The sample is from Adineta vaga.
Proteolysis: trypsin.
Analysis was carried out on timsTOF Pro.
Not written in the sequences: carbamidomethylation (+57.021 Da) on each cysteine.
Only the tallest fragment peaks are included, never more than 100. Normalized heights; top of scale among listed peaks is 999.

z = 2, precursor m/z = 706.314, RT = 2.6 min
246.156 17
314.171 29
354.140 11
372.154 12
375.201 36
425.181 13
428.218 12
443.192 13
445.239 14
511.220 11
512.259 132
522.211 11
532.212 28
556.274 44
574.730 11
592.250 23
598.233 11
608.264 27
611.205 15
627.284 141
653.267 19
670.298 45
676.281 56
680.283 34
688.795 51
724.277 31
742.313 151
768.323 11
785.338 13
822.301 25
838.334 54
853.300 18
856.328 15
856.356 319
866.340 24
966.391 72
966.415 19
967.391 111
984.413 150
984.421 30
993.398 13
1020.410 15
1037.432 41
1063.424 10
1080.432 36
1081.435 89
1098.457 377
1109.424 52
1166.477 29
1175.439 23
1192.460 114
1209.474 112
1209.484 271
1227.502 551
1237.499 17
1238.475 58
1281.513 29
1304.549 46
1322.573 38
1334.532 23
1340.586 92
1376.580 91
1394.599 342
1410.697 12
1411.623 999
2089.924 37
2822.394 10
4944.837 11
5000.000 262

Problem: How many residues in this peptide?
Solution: Residues: 12.

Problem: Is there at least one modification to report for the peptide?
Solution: Negative.

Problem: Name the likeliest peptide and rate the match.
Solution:
1. AIENQNDDHEAR: very high

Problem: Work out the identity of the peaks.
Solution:
246.156 y2
314.171 b3
354.140 int(ENQ-H2O)
372.154 int(ENQ)
375.201 y3
428.218 b4
512.259 y4
556.274 b5
574.730 b10-H2O++
627.284 y5
742.313 y6
768.323 b7-NH3
785.338 b7
856.356 y7
967.391 y8-NH3
984.413 y8
1020.410 b9-NH3
1037.432 b9
1081.435 y9-NH3
1098.457 y9
1166.477 b10
1209.484 y10-H2O
1227.502 y10
1322.573 y11-H2O
1340.586 y11
1411.623 prec

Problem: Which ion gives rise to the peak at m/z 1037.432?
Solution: m/z 1037.432 is b9: the first 9 residues (AIENQNDDH), charge 1+.

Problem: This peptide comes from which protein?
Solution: Dynein axonemal heavy chain 7 (EDS130_LOCUS5955, A0A813U8H9, Adineta ricciae), residues 4186 to 4197; the same sequence is also encoded elsewhere (other genes: 1).